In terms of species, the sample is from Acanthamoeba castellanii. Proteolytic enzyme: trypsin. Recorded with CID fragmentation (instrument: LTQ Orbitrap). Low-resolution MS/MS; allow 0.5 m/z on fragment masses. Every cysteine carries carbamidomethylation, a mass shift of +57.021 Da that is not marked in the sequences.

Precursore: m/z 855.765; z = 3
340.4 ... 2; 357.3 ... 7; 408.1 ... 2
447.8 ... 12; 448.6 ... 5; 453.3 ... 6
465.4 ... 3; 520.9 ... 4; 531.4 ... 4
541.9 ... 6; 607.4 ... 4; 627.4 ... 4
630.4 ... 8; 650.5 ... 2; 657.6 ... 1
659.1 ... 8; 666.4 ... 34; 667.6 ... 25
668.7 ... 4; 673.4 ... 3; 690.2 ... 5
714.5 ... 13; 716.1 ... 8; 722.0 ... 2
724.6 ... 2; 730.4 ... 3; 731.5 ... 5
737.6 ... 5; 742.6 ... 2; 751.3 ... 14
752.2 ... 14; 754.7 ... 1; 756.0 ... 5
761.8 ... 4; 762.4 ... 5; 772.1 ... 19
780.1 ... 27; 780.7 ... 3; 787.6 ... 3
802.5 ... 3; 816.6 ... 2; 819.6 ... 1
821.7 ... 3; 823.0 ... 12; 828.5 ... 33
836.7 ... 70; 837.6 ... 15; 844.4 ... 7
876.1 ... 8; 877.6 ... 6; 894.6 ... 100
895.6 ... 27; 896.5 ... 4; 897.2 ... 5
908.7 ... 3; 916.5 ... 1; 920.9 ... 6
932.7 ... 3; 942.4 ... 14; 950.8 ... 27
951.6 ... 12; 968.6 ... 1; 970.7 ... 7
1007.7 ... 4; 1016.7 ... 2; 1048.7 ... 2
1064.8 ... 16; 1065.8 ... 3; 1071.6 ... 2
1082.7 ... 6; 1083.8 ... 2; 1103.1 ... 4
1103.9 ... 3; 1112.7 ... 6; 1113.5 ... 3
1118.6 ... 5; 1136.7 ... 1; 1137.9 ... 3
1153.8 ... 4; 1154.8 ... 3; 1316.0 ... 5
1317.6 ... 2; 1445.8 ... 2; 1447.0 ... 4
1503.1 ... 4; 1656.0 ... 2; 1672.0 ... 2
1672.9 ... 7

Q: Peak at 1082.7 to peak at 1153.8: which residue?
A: A difference of 71.1 is observed; it matches alanine (A), residue mass 71.0.

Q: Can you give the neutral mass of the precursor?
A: 2564.273 Da, which is the difference m/z − 1.00728 multiplied by 3.

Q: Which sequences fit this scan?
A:
1) RLEVEVLNEAYNAGLPMPVQHAD, probability 0.99

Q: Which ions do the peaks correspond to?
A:
666.4,y6
894.6,y8
447.8,y8(2+)
1007.7,y9
627.4,b5
1082.7,b9
541.9,b9(2+)
1153.8,b10
659.1,b11(2+)
716.1,b12(2+)
751.3,b13(2+)
780.1,b14(2+)
1672.0,b15
836.7,b15(2+)
950.8,b17(2+)
1112.7,b20(2+)
453.3,y4-17
877.6,y8-17
942.4,b17-17(2+)
1064.8,y10 or b9-18
895.6,y8+i
1083.8,b9+i
1154.8,b10+i

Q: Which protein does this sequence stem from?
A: Chorismate mutase subfamily protein (ACA1_187750, L8GTD0), residues 175 to 197.

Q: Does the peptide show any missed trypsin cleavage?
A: The missed-cleavage count is 1, with no cut after R1.

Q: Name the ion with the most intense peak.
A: The annotation at m/z 894.6 is y8, which stands for the last 8 residues (PMPVQHAD), charge 1+.